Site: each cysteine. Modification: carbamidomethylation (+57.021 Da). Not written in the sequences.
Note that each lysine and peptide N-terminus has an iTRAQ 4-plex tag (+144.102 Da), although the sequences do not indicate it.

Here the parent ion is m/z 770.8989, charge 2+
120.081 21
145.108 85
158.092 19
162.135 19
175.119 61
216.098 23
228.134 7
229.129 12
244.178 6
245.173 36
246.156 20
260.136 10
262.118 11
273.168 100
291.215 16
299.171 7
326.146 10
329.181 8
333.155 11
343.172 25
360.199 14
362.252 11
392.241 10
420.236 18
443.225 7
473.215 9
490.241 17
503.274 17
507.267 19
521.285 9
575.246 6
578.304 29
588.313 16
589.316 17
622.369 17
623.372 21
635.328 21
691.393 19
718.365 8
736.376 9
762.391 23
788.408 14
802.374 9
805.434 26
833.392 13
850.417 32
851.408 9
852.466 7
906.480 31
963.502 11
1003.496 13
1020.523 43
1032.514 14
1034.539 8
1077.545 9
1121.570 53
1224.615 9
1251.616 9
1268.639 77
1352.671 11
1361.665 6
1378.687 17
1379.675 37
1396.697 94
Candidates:
- QFTNTNLAFNAR (confidence 99%)
Modified residues: only the fixed ones
Error: -5.4 ppm
Bonds covered: 11 of 11
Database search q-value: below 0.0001
From protein: Tektin-5 (Tekt5, G5E8A8)
Measured neutral mass: 1539.783 Da
Order not shown by the fragments: none
Identified fragments: y1 at 175.119 | y2 at 246.156 | y3 at 360.199 | y4 at 507.267 | y5 at 578.304 | y6 at 691.393 | y7 at 805.434 | y8 at 906.480 | y9 at 1020.523 | y10 at 1121.570 | y11 at 1268.639 | b1 at 273.168 | b2 at 420.236 | b3 at 521.285 | b4 at 635.328 | b5 at 736.376 | b6 at 850.417 | b7 at 963.502 | b8 at 1034.539 | y1-NH3 at 158.092 | y2-NH3 at 229.129 | y3-NH3 at 343.172 | y4-NH3 at 490.241 | y7-NH3 at 788.408 | y9-NH3 at 1003.496 | y11-NH3 at 1251.616 | b3-H2O at 503.274 | b5-H2O at 718.365 | b6-NH3 at 833.392 | a1 at 245.173 | a2 at 392.241 | p-NH3++ at 762.391 | TN internal at 216.098 | NL internal at 228.134 | FN internal at 262.118 | NLA internal at 299.171 | TNL internal at 329.181 | AFN internal at 333.155 | NTNL internal at 443.225 | F immonium at 120.081 | tag ion at 145.108

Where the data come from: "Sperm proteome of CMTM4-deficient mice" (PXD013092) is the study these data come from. Sample: Mus musculus. Recorded for this sample: material: sperm; itraq mix: Cmtm4 knockout and wild type. Proteins were proteolysed with trypsin. MS instrument: Q Exactive.